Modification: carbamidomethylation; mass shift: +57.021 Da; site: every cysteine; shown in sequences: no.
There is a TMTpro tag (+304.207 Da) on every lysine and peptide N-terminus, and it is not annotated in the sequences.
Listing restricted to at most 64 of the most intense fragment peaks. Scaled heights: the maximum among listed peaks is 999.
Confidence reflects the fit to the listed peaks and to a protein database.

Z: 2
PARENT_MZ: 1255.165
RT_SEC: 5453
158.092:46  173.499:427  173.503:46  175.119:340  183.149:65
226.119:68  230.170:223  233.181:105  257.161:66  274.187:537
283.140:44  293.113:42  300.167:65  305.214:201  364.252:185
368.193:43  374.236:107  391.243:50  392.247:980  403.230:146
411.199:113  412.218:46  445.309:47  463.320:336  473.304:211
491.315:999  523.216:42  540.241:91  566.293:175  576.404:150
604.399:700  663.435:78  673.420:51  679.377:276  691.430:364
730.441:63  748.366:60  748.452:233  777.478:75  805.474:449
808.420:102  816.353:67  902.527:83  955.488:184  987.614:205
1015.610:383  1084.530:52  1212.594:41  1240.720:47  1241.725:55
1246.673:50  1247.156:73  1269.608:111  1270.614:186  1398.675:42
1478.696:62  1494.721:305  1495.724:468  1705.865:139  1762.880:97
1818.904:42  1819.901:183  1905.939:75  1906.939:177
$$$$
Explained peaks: 175.119: y1, 274.187: y2, 403.230: y3, 566.293: y4, 679.377: y5, 808.420: y6, 955.488: y7, 1084.530: y8, 1212.594: y9, 1269.608: y10, 1494.721: y12, 1818.904: y16, 1905.939: y17, 392.247: b1, 491.315: b2, 604.399: b3, 691.430: b4, 748.452: b5, 805.474: b6, 902.527: b7, 1015.610: b8, 1240.720: b10, 158.092: y1-NH3, 257.161: y2-NH3, 473.304: b2-H2O, 673.420: b4-H2O, 730.441: b5-H2O, 364.252: a1, 463.320: a2, 576.404: a3, 663.435: a4, 777.478: a6, 987.614: a8, 226.119: int(PQ), 283.140: int(PQG), 293.113: int(YE), 411.199: int(PQGQ), 540.241: int(PQGQE), 305.214: whole tag, 1241.725: b10 iso1, 1495.724: y12 iso1
Peptide call: SVLSGGPLPQGQEFELYEVR
Posterior probability: 99%
Lower-ranked matches: none in contention
Modified residues: only the fixed ones; Matched intensity: 79%; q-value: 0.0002; Protein: Carbonic anhydrase-related protein (Ca8, Q5PPN4); Location: 97-116

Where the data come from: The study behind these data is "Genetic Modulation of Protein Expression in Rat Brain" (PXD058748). The sample comes from Rattus norvegicus. Sample conditions: material: whole brain. Digestion protease: trypsin. Setup: Orbitrap Fusion, HCD.